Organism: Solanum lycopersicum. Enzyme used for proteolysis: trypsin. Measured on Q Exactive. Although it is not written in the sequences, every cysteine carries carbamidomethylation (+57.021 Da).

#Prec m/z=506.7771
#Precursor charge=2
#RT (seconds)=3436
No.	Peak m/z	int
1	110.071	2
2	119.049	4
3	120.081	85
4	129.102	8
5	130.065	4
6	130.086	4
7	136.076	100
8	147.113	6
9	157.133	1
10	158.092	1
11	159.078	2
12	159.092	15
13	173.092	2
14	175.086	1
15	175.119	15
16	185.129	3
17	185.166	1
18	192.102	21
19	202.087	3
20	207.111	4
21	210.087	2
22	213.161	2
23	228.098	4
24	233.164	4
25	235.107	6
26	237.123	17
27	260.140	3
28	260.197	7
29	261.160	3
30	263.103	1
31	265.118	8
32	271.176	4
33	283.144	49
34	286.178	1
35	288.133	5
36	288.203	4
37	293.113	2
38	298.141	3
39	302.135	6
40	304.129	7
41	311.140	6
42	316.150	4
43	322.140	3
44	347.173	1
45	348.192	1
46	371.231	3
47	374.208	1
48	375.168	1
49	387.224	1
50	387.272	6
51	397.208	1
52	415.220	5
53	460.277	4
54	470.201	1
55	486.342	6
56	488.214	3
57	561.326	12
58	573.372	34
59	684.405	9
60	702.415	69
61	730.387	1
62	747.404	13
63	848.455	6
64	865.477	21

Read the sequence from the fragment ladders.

Precursor: m/z 506.7771; charge: 2+; neutral mass: 1011.540 Da.

y-ion ladder, read starting at the C-terminus, from H2O plus a proton (19.018):
y1 175.119: +156.101 = R
y2 288.203: +113.084 = L/I
y3 387.272: +99.069 = V
y4 486.342: +99.070 = V
y5 573.372: +87.030 = S
y6 702.415: +129.043 = E
y7 865.477: +163.062 = Y
Final y -> MH+: 147.07 = F

Match: FYESVVIR, calculated mass 1011.539 Da. The ladders do not distinguish L from I.

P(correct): 0.99
Annotated peaks: [(120.08, "imm. F"), (136.08, "imm. Y"), (158.09, "y1-NH3"), (175.12, "y1"), (185.17, "int VI-CO"), (213.16, "int VI"), (265.12, "int YE-CO"), (271.18, "y2-NH3"), (283.14, "a2"), (286.18, "int SVV"), (288.20, "y2"), (293.11, "int YE"), (298.14, "int ESV-H2O"), (311.14, "b2"), (316.15, "int ESV"), (387.27, "y3"), (415.22, "int ESVV"), (486.34, "y4"), (573.37, "y5"), (684.41, "y6-H2O"), (702.42, "y6"), (848.46, "y7-NH3"), (865.48, "y7")]